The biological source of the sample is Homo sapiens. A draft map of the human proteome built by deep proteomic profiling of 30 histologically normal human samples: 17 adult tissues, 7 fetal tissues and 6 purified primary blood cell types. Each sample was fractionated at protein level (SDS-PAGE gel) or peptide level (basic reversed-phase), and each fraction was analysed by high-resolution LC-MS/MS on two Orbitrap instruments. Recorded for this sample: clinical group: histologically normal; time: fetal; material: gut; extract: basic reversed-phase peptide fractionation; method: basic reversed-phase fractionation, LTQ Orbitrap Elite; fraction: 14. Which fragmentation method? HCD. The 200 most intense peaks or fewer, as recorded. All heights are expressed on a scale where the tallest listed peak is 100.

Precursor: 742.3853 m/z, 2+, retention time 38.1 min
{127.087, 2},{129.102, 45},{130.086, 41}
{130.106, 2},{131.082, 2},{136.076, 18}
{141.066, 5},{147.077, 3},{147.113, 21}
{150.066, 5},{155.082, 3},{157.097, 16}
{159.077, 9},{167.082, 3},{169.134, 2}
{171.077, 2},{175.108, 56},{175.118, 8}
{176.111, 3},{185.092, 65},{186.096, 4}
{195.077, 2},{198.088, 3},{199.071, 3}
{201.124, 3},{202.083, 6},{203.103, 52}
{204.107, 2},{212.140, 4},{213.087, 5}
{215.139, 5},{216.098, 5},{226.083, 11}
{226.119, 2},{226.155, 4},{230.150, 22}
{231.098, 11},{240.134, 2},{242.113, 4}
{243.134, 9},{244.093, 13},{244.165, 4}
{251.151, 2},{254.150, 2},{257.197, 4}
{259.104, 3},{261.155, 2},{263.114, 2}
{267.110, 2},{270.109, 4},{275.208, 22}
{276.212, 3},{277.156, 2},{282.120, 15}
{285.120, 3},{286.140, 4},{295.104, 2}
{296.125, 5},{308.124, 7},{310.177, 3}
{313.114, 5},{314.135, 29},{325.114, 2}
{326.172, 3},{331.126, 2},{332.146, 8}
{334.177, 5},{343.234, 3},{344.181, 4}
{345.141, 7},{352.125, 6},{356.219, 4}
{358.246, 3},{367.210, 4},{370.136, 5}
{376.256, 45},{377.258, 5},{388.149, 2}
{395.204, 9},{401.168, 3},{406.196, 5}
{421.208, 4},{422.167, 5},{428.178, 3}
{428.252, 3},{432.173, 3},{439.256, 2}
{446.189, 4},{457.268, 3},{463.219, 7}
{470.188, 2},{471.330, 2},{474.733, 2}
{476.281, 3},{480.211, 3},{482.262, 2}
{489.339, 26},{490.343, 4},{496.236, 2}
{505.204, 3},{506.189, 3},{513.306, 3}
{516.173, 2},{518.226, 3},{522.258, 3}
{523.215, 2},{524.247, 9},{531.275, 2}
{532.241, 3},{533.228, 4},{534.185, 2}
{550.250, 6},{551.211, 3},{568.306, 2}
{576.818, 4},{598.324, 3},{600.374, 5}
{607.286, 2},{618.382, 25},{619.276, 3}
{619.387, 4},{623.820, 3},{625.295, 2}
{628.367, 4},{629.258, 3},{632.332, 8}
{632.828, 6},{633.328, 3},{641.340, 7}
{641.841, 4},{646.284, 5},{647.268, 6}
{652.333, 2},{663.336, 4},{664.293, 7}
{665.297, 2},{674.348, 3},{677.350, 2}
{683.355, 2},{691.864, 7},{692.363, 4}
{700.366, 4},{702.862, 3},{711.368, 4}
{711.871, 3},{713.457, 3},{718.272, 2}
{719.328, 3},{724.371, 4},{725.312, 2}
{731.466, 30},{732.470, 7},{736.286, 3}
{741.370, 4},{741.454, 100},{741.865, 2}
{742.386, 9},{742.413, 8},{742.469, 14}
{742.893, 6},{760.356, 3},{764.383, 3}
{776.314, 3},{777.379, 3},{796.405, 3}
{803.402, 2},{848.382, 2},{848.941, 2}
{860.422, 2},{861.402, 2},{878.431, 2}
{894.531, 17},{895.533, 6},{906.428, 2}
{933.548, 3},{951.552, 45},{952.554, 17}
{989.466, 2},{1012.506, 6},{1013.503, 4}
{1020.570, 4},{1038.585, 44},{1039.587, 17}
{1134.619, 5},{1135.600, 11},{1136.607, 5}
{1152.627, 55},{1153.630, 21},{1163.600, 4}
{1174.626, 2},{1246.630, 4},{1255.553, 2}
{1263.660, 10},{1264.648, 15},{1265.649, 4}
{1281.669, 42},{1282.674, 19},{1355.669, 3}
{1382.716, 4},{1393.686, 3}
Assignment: TTENSGYLEITKK (99%)
Modifications: none
Elemental formula: C64H106N16O24
Observed mass: 1482.756 Da
Peak labels: 147.113 y1, 275.208 y2, 376.256 y3, 489.339 y4, 618.382 y5, 731.466 y6, 894.531 y7, 951.552 y8, 476.281 y8(2+), 1038.585 y9, 1152.627 y10, 576.818 y10(2+), 1281.669 y11, 641.340 y11(2+), 1382.716 y12, 691.864 y12(2+), 203.103 b2, 332.146 b3, 446.189 b4, 129.102 y1-H2O, 130.086 y1-NH3, 257.197 y2-H2O, 358.246 y3-H2O, 471.330 y4-H2O, 600.374 y5-H2O, 713.457 y6-H2O, 439.256 y7-NH3(2+), 933.548 y8-H2O, 1020.570 y9-H2O, 1134.619 y10-H2O, 1135.600 y10-NH3, 568.306 y10-NH3(2+), 1263.660 y11-H2O, 1264.648 y11-NH3, 632.332 y11-H2O(2+), 683.355 y12-NH3(2+), 185.092 b2-H2O, 314.135 b3-H2O, 428.178 b4-H2O, 736.286 b7-NH3, 848.382 b8-H2O, 175.108 a2, 742.386 precursor(2+), 202.083 internal-NS, 212.140 internal-TK-H2O, 213.087 internal-TE-H2O, 215.139 internal-IT, 216.098 internal-EN-CO, 226.083 internal-EN-H2O, 230.150 internal-TK, 231.098 internal-TE, 243.134 internal-LE, 244.093 internal-EN, 259.104 internal-NSG, 277.156 internal-YL, 308.124 internal-SGY, 313.114 internal-ENS-H2O, 326.172 internal-EIT-H2O, 331.126 internal-ENS, 334.177 internal-GYL, 343.234 internal-ITK, 344.181 internal-EIT, 345.141 internal-TEN, 356.219 internal-LEI, 388.149 internal-ENSG, 406.196 internal-YLE, 421.208 internal-SGYL, 422.167 internal-NSGY, 432.173 internal-TENS, 457.268 internal-LEIT, 463.219 internal-GYLE, 136.076 immonium Y, 130.106 y1-H2O isotope, 176.111 a2 isotope, 186.096 b2-H2O isotope, 204.107 b2 isotope, 276.212 y2 isotope, 377.258 y3 isotope, 490.343 y4 isotope, 619.387 y5 isotope, 632.828 y11-H2O(2+) isotope, 633.328 y11-H2O(2+) 2nd isotope, 641.841 y11(2+) isotope, 692.363 y12(2+) isotope, 732.470 y6 isotope, 742.893 precursor(2+) isotope, 895.533 y7 isotope, 952.554 y8 isotope, 1039.587 y9 isotope, 1136.607 y10-NH3 isotope, 1153.630 y10 isotope, 1265.649 y11-NH3 isotope, 1282.674 y11 isotope